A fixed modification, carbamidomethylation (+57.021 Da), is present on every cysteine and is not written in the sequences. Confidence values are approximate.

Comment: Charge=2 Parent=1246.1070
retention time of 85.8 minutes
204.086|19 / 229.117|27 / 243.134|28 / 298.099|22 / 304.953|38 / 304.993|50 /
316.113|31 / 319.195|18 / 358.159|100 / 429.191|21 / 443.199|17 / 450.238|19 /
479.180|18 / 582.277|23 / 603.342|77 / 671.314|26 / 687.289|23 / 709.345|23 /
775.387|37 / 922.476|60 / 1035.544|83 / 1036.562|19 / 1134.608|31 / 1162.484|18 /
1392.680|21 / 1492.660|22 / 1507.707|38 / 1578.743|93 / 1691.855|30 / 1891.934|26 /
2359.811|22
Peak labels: DL internal at 229.117; b2 at 243.134; ADE internal at 316.113; b3 at 358.159; b5-H2O at 582.277; y5 at 603.342; b6 at 671.314; y7 at 775.387; y8 at 922.476; y9 at 1035.544; y10 at 1134.608; y12 at 1392.680; y13 at 1507.707; y14 at 1578.743; y15 at 1691.855; y17 at 1891.934
Top hit: LEDLEAELADEEVLFGDVELSR
Conf.: 99%
Alternatives: n/a
Monoisotopic mass: 2490.2013 Da | Intensity explained: 68% | Backbone bonds with an ion: 13 of 21 | Precursor neutral mass: 2490.199 Da | Stretches of unproven order: L1-E2, L4-E5, G16-D17, V18-R22

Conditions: Sample: Mus musculus. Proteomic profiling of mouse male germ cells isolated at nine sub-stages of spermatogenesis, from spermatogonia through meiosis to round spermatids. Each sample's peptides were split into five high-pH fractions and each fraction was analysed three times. Conditions of this sample: material: male germ cells; fraction: fraction 2. Protease: trypsin. The instrument was Q Exactive HF, and the fragmentation method was HCD.